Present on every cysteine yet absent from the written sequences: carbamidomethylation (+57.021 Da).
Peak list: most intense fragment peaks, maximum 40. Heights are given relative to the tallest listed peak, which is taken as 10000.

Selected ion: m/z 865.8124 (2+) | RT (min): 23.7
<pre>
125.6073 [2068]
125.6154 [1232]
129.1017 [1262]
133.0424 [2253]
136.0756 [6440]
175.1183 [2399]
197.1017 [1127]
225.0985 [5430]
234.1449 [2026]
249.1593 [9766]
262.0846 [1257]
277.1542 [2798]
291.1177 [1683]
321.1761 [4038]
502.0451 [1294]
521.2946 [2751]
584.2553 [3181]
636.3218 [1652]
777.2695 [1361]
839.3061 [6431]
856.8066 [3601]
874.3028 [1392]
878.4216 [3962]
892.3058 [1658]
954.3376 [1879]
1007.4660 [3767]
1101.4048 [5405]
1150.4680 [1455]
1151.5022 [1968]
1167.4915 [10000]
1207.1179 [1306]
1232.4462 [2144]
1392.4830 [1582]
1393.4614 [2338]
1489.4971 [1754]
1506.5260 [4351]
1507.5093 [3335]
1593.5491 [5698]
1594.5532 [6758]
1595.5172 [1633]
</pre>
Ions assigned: 133.0424 -> immonium C(cam); 175.1183 -> y1; 197.1017 -> a2; 225.0985 -> b2; 839.3061 -> y6; 856.8066 -> p-H2O 2+; 874.3028 -> b7-H2O; 892.3058 -> b7; 954.3376 -> y7; 1101.4048 -> y8; 1232.4462 -> y9; 1392.4830 -> y10; 1489.4971 -> y11-NH3; 1506.5260 -> y11; 1593.5491 -> y12; 1594.5532 -> y12 isotope
Sequence: HSNCMFDTCNCER
Confidence in the match: confident
Mods: only the fixed ones
Mass error: +2.1 ppm
Bond coverage: 8 of 12
Protein: Mucin-5B (MUC5B, Q9HC84)
Protein's organism: Homo sapiens
Residues the ladder does not order: T8-E12

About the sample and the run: The biological source of the sample is Homo sapiens. The sample: material: saliva. The peptides result from digestion with trypsin. The mass spectrometer used was Q Exactive, with HCD as the fragmentation method.